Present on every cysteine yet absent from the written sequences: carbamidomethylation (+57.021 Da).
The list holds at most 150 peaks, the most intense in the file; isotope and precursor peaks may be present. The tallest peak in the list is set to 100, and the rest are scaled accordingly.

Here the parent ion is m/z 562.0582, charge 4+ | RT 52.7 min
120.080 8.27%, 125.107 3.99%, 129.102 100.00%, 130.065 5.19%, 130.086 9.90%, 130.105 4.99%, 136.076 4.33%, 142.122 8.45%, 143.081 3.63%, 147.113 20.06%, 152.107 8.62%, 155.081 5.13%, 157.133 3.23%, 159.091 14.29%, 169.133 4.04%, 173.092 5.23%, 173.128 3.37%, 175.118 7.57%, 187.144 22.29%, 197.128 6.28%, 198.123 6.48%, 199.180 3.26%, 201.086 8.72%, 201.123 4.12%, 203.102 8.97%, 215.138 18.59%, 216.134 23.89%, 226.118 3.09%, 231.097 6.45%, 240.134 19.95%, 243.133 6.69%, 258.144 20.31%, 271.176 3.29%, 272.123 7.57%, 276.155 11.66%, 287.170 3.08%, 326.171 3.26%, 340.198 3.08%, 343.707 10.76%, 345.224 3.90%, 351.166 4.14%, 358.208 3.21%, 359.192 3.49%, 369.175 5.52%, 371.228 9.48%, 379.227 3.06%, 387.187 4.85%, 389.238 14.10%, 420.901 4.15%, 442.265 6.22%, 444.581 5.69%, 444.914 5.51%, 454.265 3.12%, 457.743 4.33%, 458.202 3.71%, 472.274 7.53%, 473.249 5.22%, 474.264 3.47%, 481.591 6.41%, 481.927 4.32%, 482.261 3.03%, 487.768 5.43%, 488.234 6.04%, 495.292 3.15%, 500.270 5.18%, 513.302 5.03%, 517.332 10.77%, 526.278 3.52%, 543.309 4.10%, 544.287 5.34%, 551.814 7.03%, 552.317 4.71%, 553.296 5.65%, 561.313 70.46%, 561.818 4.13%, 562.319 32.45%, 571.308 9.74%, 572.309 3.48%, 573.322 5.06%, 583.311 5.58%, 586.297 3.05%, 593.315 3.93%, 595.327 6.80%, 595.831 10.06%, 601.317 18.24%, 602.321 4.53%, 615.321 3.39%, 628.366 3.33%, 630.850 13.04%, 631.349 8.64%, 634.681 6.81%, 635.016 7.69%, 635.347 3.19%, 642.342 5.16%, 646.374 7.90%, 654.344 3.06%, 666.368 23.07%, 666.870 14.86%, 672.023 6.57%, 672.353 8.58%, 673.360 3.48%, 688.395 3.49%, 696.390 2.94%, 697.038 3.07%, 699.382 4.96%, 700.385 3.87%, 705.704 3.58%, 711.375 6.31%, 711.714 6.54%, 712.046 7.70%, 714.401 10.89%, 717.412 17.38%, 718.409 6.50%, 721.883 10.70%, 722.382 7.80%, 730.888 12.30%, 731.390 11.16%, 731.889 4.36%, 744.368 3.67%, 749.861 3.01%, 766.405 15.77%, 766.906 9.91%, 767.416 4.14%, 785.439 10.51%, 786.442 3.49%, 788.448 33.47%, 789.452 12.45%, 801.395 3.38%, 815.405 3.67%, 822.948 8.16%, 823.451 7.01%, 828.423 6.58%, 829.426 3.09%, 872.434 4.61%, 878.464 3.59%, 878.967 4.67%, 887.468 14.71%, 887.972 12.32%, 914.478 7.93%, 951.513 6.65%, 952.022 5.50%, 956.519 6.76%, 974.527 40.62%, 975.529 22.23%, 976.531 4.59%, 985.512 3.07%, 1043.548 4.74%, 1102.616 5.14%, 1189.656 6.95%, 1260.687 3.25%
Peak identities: 129.10 is y1-H2O, 974.53 is y8, 788.45 is y7, 216.13 is SK internal, 666.37 is y12 2+, 187.14 is a2, 975.53 is y8 M+1, 258.14 is y2-H2O, 147.11 is y1, 215.14 is b2, 601.32 is b5, 717.41 is y6, 766.41 is y14 2+, 666.87 is y12 2+ M+1, 887.47 is y16 2+, 159.09 is immonium W, 389.24 is y3, 630.85 is y11 2+, 789.45 is y7 M+1, 887.97 is y16 2+ M+1, 730.89 is y13 2+, 276.16 is y2, 731.39 is y13 2+ M+1, 714.40 is b6, 517.33 is y4, 721.88 is y13-H2O 2+, 785.44 is b7, 766.91 is y14 2+ M+1, 130.09 is y1-NH3, 371.23 is y3-H2O, 203.10 is TE-CO internal, 201.09 is AE internal, 631.35 is y11 2+ M+1, 822.95 is y15 2+, 914.48 is b8, 646.37 is y5, 722.38 is y13-H2O 2+ M+1, 712.05 is y19 3+ M+2, 635.02 is y17 3+ M+1, 272.12 is AEA internal, 472.27 is b4, 551.81 is y9 2+, 823.45 is y15 2+ M+1, 1189.66 is y10, 634.68 is y17 3+, 595.33 is y10 2+, 956.52 is y8-H2O, 243.13 is EL internal, 951.51 is y17 2+, 711.71 is y19 3+ M+1, 718.41 is y6 M+1, 198.12 is SK-H2O internal, 231.10 is TE internal, 711.38 is y19 3+, 197.13 is b2-H2O, 442.27 is KELA internal, 488.23 is TEKE internal, 444.58 is y12 3+, 583.31 is b5-H2O, 369.18 is EKE-H2O internal, 444.91 is y12 3+ M+1, 952.02 is y17 2+ M+1, 487.77 is y8 2+, 173.09 is AE-CO internal, 473.25 is ASKW internal, 500.27 is EKEL internal, 1102.62 is y9, 573.32 is a5, 130.11 is y1-H2O M+1, 387.19 is EKE internal, 552.32 is y9 2+ M+1, 878.97 is y16-H2O 2+ M+1, 976.53 is y8 M+2, 602.32 is b5 M+1, 731.89 is y13 2+ M+2, 457.74 is b8 2+, 420.90 is y11 3+, 458.20 is WAAE internal, 143.08 is AA internal, 878.46 is y16-H2O 2+, 359.19 is TEK internal, 786.44 is b7 M+1, 628.37 is y5-H2O, 326.17 is b3-H2O, 1260.69 is y11, 358.21 is AASK internal, 635.35 is y17 3+ M+2, 454.27 is b4-H2O, 287.17 is ASK internal, 985.51 is b9, 696.39 is b6-H2O
Rank 1: LTEKELAEAASKWAAEKLEK (high, 99%)
Mass error: +1.6 ppm
Explained intensity: 70%
Bonds covered: 19 of 19
Source protein: Periphilin-1 (PPHLN1, Q8NEY8)
Residues whose order the peaks leave open: none

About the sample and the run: Organism(s): Homo sapiens. Recorded for this sample: clinical group: histologically normal; time: fetal; material: testis; extract: basic reversed-phase peptide fractionation; method: basic reversed-phase fractionation, LTQ Orbitrap Elite; fraction: 12. The proteins underwent trypsin digestion. MS/MS fragmentation: HCD.